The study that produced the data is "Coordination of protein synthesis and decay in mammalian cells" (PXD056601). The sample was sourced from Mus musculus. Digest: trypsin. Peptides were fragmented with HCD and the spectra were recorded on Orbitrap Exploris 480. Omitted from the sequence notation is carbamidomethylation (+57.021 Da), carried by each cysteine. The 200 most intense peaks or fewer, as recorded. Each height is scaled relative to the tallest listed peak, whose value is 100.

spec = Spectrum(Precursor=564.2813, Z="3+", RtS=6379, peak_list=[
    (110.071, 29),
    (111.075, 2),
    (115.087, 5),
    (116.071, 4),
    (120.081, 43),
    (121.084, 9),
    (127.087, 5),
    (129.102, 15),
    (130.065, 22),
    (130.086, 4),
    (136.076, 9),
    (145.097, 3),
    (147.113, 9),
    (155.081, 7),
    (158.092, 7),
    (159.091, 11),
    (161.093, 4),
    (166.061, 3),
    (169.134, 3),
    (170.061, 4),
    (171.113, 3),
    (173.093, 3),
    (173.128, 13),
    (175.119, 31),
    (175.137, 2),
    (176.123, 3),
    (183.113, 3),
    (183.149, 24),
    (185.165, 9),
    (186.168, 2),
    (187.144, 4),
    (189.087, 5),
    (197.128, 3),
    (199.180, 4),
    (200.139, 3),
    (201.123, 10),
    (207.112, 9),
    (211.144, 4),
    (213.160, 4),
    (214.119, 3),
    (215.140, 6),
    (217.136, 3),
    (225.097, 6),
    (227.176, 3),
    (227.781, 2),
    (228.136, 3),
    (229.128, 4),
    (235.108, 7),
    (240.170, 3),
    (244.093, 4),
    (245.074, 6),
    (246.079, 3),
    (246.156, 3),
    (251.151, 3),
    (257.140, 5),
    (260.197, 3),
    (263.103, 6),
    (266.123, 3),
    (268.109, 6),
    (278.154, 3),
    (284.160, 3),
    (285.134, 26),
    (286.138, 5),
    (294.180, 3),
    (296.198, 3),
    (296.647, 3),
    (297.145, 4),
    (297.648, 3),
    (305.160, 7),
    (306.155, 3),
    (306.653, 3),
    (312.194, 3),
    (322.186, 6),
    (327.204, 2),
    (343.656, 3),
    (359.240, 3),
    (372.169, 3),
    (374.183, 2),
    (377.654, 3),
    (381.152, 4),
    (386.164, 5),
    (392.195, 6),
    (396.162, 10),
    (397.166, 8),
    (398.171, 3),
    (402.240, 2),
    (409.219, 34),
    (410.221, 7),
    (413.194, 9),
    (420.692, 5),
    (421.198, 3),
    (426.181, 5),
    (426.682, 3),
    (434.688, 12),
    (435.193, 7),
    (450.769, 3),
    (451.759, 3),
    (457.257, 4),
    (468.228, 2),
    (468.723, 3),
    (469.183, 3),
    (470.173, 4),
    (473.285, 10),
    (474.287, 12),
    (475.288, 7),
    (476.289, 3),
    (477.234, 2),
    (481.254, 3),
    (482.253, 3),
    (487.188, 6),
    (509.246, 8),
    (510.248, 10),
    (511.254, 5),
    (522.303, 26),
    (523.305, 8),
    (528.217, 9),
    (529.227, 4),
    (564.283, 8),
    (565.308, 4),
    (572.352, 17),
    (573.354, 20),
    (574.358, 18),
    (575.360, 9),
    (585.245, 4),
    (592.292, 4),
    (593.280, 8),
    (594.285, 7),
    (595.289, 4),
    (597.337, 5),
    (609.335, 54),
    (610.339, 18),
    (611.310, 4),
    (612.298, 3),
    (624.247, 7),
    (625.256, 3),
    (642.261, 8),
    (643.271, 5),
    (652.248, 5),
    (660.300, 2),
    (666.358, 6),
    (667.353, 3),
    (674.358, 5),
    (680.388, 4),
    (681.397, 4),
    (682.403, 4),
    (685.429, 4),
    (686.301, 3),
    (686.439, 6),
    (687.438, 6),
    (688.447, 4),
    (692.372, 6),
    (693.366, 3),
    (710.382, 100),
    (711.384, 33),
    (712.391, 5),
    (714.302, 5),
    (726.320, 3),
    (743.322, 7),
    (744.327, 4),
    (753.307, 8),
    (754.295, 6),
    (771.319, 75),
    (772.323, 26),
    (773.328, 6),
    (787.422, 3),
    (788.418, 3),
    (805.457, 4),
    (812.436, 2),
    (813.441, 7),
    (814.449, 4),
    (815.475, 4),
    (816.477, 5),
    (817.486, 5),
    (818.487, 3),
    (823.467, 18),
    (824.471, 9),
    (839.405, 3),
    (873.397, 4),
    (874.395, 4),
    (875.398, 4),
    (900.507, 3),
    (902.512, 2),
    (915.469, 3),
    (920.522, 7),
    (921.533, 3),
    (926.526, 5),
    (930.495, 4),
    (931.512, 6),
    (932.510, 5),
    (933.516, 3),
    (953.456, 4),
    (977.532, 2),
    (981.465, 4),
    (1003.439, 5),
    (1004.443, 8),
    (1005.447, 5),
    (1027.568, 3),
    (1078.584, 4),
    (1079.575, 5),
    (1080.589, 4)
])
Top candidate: FHQDWGPITSISFR
Probability correct: 99%
PTMs: none
Theoretical neutral mass: 1689.8263 Da
Share of listed intensity explained: 58%
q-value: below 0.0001
Source protein: WD repeat domain 36 (Wdr36, Q3TAQ9)
Protein's organism: Mus musculus
Observed mass: 1689.822 Da
Assigned peaks: 710.382 (y6), 771.319 (b6), 609.335 (y5), 120.081 (immonium F), 409.219 (y3), 711.384 (y6 isotope), 175.119 (y1), 110.071 (immonium H), 772.323 (b6 isotope), 522.303 (y4), 285.134 (b2), 183.149 (internal PI-CO), 823.467 (y7), 610.339 (y5 isotope), 173.128 (internal SI-CO), 434.688 (b7^2+), 159.091 (immonium W), 396.162 (b3-NH3), 201.123 (internal SI), 824.471 (y7 isotope), 121.084 (immonium F isotope), 528.217 (b4), 413.194 (b3), 207.112 (internal SF-CO), 564.283 (parent^3+), 753.307 (b6-H2O), 523.305 (y4 isotope), 155.081 (internal GP), 743.322 (a6), 235.108 (internal SF), 920.522 (y8), 435.193 (b7^2+ isotope), 305.160 (y2-NH3), 410.221 (y3 isotope), 158.092 (y1-NH3), 754.295 (b6-NH3), 392.195 (y3-NH3), 692.372 (y6-H2O), 215.140 (internal IT), 322.186 (y2), 773.328 (b6 2nd isotope), 386.164 (b6^2+), 257.140 (a2), 189.087 (internal TS), 712.391 (y6 2nd isotope), 426.181 (b7-NH3^2+), 714.302 (b5), 127.087 (internal GP-CO), 286.138 (b2 isotope), 187.144 (internal IT-CO), 381.152 (internal HQD), 244.093 (internal QD), 805.457 (y7-H2O), 161.093 (internal TS-CO), 211.144 (internal PI), 981.465 (b8), 953.456 (a8), 744.327 (a6 isotope), 451.759 (y8-H2O^2+), 266.123 (internal HQ), 183.113 (internal SI-H2O), 686.301 (a5), 377.654 (b6-NH3^2+), 294.180 (internal PIT-H2O), 197.128 (internal IT-H2O), 312.194 (internal PIT), 176.123 (y1 isotope), 426.682 (b7-NH3^2+ isotope), 921.533 (y8 isotope), 902.512 (y8-H2O), 977.532 (y9), 111.075 (immonium H isotope)